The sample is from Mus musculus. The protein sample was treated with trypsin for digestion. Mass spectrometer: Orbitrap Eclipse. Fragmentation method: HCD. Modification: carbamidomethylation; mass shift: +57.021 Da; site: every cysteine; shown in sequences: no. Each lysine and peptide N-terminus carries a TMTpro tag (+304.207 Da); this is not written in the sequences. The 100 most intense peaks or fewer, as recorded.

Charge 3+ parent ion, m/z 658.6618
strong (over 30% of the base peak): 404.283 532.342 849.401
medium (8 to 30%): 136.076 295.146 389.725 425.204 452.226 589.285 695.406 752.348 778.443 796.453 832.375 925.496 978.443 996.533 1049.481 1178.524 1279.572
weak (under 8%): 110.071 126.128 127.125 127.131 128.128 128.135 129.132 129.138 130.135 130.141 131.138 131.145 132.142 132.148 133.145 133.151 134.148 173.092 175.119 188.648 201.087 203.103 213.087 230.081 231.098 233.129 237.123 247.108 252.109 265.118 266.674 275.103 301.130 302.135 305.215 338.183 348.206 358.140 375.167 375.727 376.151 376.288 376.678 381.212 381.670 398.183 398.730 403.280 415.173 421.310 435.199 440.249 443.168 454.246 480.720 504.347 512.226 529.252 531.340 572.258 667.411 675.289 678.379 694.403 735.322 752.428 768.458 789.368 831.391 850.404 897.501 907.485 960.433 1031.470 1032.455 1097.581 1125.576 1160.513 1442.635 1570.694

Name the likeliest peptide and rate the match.
VQYTEAEPYHNYR
Reliability: 0.99

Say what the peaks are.
175.119: y1
338.183: y2
452.226: y3
589.285: y4
295.146: y4(2+)
752.348: y5
376.678: y5(2+)
849.401: y6
425.204: y6(2+)
978.443: y7
1049.481: y8
1178.524: y9
1279.572: y10
1442.635: y11
1570.694: y12
404.283: b1
532.342: b2
695.406: b3
796.453: b4
925.496: b5
996.533: b6
1125.576: b7
435.199: y3-NH3
572.258: y4-NH3
735.322: y5-NH3
832.375: y6-NH3
960.433: y7-H2O
480.720: y7-H2O(2+)
1031.470: y8-H2O
1032.455: y8-NH3
1160.513: y9-H2O
678.379: b3-NH3
778.443: b4-H2O
907.485: b5-H2O
376.288: a1
504.347: a2
667.411: a3
768.458: a4
897.501: a5
1097.581: a7
173.092: internal EA-CO
201.087: internal EA
203.103: internal TE-CO
213.087: internal TE-H2O
231.098: internal TE
237.123: internal YT-CO
247.108: internal YT-H2O
252.109: internal HN
265.118: internal YT
301.130: internal YH
302.135: internal TEA
398.183: internal PYH
415.173: internal YHN
512.226: internal PYHN
675.289: internal PYHNY
110.071: immonium H
136.076: immonium Y
305.215: intact tag
126.128: reporter ion
127.125: reporter ion
127.131: reporter ion
128.128: reporter ion
128.135: reporter ion
129.132: reporter ion
129.138: reporter ion
130.135: reporter ion
130.141: reporter ion
131.138: reporter ion
131.145: reporter ion
132.142: reporter ion
132.148: reporter ion
133.145: reporter ion
133.151: reporter ion
134.148: reporter ion
850.404: y6 13C

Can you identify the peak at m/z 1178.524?
mz=1178.524; ion=y9; description=the last 9 residues (EAEPYHNYR), charge 1+

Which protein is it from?
Zinc finger CCCH domain-containing protein 18 (Zc3h18, Q0P678), residues 386 to 398.